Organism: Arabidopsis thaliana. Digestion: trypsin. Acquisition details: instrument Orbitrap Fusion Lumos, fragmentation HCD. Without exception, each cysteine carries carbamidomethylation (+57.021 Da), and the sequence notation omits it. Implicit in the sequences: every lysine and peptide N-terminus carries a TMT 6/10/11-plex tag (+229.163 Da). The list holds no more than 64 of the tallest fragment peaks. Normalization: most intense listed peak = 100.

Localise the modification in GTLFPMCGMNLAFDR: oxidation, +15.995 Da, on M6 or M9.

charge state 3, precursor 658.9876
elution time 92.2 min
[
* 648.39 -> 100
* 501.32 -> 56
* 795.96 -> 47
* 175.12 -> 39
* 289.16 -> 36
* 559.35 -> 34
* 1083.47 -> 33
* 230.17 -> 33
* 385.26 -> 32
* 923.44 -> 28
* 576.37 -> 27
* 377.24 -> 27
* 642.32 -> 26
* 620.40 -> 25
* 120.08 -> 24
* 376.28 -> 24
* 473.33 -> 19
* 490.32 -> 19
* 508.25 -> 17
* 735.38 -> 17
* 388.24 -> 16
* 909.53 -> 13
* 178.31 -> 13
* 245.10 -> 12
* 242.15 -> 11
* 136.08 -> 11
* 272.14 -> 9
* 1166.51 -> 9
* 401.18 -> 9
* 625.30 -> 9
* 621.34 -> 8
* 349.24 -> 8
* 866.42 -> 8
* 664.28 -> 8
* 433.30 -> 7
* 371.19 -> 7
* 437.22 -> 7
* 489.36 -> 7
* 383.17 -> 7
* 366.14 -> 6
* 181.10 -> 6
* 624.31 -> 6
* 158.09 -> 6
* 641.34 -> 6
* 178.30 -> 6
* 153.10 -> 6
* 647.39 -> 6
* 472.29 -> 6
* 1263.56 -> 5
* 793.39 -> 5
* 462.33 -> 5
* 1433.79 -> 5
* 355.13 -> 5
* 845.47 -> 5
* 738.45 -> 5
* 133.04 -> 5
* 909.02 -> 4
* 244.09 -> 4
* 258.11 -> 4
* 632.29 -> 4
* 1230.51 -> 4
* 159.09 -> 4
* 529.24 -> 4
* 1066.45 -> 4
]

The modification must be on M6, not on M9, to fit y7 at 866.42, y8 at 923.44 and y9 at 1083.47. The modification is on M6: GTLFPM[+15.9949]CGMNLAFDR.

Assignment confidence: 99%
Fragment annotation: Imm-F = 120.08; Imm-C(cam) = 133.04; y1-NH3 = 158.09; y1 = 175.12; cleaved tag = 230.17; internal-PM[+15.9949] = 245.10; y2-H2O = 272.14; b2 = 388.24; y3 = 437.22; a3 = 473.33; b3 = 501.32; y4 = 508.25; a4 = 620.40; y5 = 621.34; y11-CH4SO^2+ = 632.29; b4 = 648.39; y11^2+ = 664.28; y6 = 735.38; y7 = 866.42; y8 = 923.44; y9-NH3 = 1066.45; y9 = 1083.47; y10-CH4SO = 1166.51; y10 = 1230.51; y11-CH4SO = 1263.56